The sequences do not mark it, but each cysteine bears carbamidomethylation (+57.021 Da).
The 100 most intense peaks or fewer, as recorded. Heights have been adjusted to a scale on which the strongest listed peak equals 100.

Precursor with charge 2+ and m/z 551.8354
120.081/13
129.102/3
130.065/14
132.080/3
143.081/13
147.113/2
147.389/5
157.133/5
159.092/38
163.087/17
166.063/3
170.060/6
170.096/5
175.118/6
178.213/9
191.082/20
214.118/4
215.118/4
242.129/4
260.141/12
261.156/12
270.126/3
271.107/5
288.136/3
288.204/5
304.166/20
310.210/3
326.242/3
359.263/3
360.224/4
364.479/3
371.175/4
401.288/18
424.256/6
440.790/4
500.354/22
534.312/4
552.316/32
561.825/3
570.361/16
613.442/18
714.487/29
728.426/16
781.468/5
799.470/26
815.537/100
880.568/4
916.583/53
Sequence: WTTTLVLLR
Probability correct: 99%
Lower-ranked matches: none
Modifications: none
Chemical formula: C52H87N13O13
Mass error: +1.5 ppm
Explained intensity: 51%
Bonds covered: 8 of 8
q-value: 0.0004
Precursor neutral mass: 1101.656 Da
Order not fixed by the main ion series: none
Peak identities:
159.09 → W immonium
175.12 → y1
260.14 → a2
270.13 → b2-H2O
288.14 → b2
288.20 → y2
326.24 → internal LVL
371.18 → b3-H2O
401.29 → y3
500.35 → y4
613.44 → y5
714.49 → y6
815.54 → y7
916.58 → y8

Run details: The study's record names Spodoptera frugiperda and Trichoplusia ni. The protease used was trypsin. Note that fragments of known charge are reported as if singly charged.